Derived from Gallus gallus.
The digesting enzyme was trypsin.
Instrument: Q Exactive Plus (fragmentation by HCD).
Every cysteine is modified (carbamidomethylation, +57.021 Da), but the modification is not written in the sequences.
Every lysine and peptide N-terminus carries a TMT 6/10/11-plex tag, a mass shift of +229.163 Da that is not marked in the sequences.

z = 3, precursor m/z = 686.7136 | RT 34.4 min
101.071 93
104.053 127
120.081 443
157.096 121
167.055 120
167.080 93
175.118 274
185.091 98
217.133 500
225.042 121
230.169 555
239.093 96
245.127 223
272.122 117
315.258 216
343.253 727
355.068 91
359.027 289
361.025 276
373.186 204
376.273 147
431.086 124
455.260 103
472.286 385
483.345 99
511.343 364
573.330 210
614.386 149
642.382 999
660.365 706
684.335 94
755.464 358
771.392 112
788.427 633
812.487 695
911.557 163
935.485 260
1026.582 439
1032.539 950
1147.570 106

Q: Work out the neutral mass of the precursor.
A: A neutral mass of 2057.119 Da follows from (m/z − 1.00728) × 3.

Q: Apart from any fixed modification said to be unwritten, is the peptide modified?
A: No, nothing to report.

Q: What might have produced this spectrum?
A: IPAMLGVDPFQSTPSLR
Chance of being right: 99%

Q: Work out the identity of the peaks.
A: 642.382 b(4); 1032.539 y(9); 343.253 b(1); 660.365 y(6); 812.487 b(6); 788.427 y(7); 230.169 cleaved tag; 217.133 int. PF-CO; 120.081 imm. F; 1026.582 b(8); 472.286 y(4); 511.343 b(3); 755.464 b(5); 175.118 y(1); 935.485 y(8); 245.127 int. PF; 315.258 a(1); 573.330 y(5); 373.186 int. PFQ; 911.557 b(7); 614.386 a(4); 104.053 imm. M; 157.096 int. GV; 272.122 int. GVD; 771.392 y(7)-NH3; 1147.570 y(10); 455.260 y(4)-NH3; 483.345 a(3); 185.091 int. PS; 101.071 imm. Q; 167.080 int. PS-H2O

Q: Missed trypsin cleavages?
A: No.

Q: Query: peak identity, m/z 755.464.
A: m/z 755.464 represents b(5), namely the first 5 residues (IPAML), charge 1+.

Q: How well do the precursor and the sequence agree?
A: From the calculated m/z, 686.7134, an error of +0.4 ppm follows.